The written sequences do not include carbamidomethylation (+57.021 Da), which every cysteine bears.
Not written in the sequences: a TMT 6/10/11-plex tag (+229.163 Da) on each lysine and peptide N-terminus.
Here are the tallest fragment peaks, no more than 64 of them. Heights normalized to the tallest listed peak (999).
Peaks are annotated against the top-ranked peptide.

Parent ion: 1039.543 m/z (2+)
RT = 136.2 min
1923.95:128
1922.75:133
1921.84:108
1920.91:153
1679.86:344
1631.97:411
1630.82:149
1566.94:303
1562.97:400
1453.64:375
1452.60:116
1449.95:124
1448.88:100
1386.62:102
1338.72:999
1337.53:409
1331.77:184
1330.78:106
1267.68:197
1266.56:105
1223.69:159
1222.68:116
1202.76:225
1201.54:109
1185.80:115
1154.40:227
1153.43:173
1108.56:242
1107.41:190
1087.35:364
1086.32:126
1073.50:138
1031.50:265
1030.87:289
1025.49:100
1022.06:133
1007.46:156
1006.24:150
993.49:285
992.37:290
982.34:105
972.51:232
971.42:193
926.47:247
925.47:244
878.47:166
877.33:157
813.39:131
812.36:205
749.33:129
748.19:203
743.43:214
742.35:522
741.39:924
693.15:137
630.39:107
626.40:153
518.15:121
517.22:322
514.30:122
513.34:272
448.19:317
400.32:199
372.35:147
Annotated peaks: 448.19: y3 +SWR, 748.19: y6 +AND, 877.33: y7 +E, 1006.24: y8 +E, 1153.43: y9 +F, 1266.56: y10 +L, 1337.53: y11 +A, 1452.60: y12 +D, 400.32: b2 +GI, 513.34: b3 +L, 626.40: b4 +L, 741.39: b5 +D, 812.36: b6 +A, 925.47: b7 +L, 1201.54: b9 +FE, 1330.78: b10 +E, 1630.82: b13 +AND, 372.35: a2, 514.30: b3+i, 742.35: b5+i, 749.33: y6+i, 813.39: b6+i
Potential peptides:
1) GILLDALFEEANDSWR	99%
Chemical formula: C91[13C]4H145N22[15N]O29; Explained intensity: 35%; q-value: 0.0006; Protein match: Fatty acid synthase (Fasn, P19096); Taxon: Mus musculus; Stretches of unproven order: G1-I2, A11-D13, S14-R16

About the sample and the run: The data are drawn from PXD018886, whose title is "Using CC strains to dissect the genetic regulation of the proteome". The sample comes from Mus musculus. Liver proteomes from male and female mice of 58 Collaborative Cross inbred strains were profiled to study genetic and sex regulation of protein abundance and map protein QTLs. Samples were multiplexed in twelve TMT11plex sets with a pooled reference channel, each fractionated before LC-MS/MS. The sample: material: liver; strain: Collaborative Cross inbred strains (mixed); mixed: 10 Collaborative Cross mice of both sexes plus pooled reference channel. The sample was digested using trypsin. The instrument was Orbitrap Fusion Lumos, and the fragmentation method was CID. Fragment m/z values are accurate only to about 0.5.